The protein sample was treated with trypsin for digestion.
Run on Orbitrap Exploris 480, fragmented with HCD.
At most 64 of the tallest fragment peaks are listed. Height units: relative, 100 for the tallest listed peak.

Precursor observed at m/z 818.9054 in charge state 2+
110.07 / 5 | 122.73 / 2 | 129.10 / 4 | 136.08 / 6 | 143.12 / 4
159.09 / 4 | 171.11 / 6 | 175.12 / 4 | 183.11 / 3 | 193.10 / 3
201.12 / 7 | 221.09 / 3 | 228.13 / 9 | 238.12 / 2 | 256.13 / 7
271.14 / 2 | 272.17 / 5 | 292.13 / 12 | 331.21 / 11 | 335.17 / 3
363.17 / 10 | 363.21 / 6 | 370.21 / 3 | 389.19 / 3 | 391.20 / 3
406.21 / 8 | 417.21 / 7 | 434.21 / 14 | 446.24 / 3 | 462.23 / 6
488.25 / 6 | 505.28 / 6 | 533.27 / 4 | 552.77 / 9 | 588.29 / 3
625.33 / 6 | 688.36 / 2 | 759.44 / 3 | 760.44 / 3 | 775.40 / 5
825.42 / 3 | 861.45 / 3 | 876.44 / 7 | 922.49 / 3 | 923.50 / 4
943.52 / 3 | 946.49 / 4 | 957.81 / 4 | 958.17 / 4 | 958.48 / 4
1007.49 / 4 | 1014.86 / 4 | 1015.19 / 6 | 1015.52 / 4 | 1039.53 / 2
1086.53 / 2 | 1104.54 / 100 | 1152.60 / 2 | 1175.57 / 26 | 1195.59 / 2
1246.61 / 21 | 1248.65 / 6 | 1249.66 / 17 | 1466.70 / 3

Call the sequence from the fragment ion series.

The 2+ precursor ion, m/z 818.9054, has neutral mass 1635.796 Da.

Reading the y ions from the C-terminus, with water plus a proton (19.018) as the start:
y1 175.12: +156.10 = R
y ion 331.21: +156.09 = a gap consistent with R, or G + V
y ion 446.24: +115.03 = D
y ion 688.36: +242.12 = a gap consistent with E + L/I, or K + N, or N + Q
y ion 775.40: +87.04 = S
y ion 876.44: +101.04 = T
y ion 1007.49: +131.05 = M
y ion 1104.54: +97.05 = P
y ion 1175.57: +71.03 = A
y ion 1246.61: +71.04 = A
y ion 1466.70: +220.09 = a gap consistent with G + Y
MH+ minus the last y ion: 170.10 = a gap consistent with A + V, or G + L/I

b series | from N-terminus | start H+ (1.007):
b2 171.11: +170.10 = a gap consistent with A + V, or G + L/I
b3 228.13: +57.02 = G
b5 462.23: +234.10 = a gap consistent with A + Y, or F + S, or H + P
b6 533.27: +71.04 = A

From b 228.13, y 1246.61 and the neutral mass: 163.07 = Y

What the steps support is [gap 170.10]GYAAPMTS[gap 242.12]D[gap 156.09]R; they leave the rest open.

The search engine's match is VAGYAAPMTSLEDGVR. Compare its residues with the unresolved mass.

VA accounts for the 170.10 gap (calc. 170.106).
LE accounts for the 242.12 gap (calc. 242.127).
GV accounts for the 156.09 gap (calc. 156.090).
Peptide mass: 1635.793 Da (calculated).

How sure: 99%
Fragment matches: 175.12 (y1), 331.21 (y3), 446.24 (y4), 688.36 (y6), 775.40 (y7), 876.44 (y8), 1007.49 (y9), 1104.54 (y10), 552.77 (y10^2), 1175.57 (y11), 588.29 (y11^2), 1246.61 (y12), 1466.70 (y14), 171.11 (b2), 228.13 (b3), 462.23 (b5), 533.27 (b6), 1086.53 (y10-18), 143.12 (a2), 505.28 (a6), 183.11 (SL-18 internal), 193.10 (GY-28 internal), 201.12 (SL internal), 221.09 (GY internal), 292.13 (AGY internal), 363.17 (AGYA internal), 136.08 (immonium Y)